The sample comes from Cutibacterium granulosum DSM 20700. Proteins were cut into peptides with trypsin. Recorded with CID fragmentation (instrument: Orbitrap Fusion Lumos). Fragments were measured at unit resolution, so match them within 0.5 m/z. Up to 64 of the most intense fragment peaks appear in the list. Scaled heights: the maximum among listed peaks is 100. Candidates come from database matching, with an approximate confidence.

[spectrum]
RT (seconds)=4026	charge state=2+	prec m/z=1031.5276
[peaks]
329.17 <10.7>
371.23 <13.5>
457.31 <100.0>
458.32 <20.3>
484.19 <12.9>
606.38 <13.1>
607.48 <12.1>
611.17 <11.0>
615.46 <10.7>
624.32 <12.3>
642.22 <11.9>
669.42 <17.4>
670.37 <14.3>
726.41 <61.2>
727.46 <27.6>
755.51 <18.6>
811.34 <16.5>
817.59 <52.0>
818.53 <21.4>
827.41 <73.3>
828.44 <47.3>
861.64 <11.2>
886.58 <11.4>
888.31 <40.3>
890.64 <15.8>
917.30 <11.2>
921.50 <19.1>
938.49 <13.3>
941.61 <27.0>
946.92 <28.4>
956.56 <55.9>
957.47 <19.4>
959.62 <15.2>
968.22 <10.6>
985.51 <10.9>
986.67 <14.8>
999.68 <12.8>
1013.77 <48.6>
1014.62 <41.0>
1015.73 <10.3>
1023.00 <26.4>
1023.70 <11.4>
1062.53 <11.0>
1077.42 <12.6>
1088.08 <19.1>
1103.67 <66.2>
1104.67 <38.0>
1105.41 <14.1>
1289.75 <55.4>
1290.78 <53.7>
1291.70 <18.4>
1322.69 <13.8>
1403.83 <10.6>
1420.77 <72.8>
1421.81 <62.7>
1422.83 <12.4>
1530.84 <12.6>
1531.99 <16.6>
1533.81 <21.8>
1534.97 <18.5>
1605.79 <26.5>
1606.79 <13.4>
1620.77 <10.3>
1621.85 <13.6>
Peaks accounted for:
  457.31 y4
  458.32 y4 13C
  669.42 y6
  726.41 y7
  727.46 y7 13C
  755.51 b8-H2O
  827.41 y8
  828.44 y8 13C
  861.64 y15²⁺
  938.49 y9-H2O
  941.61 b9-H2O
  956.56 y9
  957.47 y9 13C
  959.62 b9
  1103.67 y10
  1104.67 y10 13C
  1289.75 y11
  1290.78 y11 13C
  1420.77 y12
  1421.81 y12 13C
  1533.81 y13
  1534.97 y13 13C
  1605.79 b15
  1606.79 b15 13C
  1620.77 y14
First choice: GILGTSIMWFETGPDGRPK (99%)
Chemical formula: C93H144N24O27S
Calculated monoisotopic mass: 2061.0353 Da
Precursor mass error: +2.6 ppm
Bond coverage: 11 of 18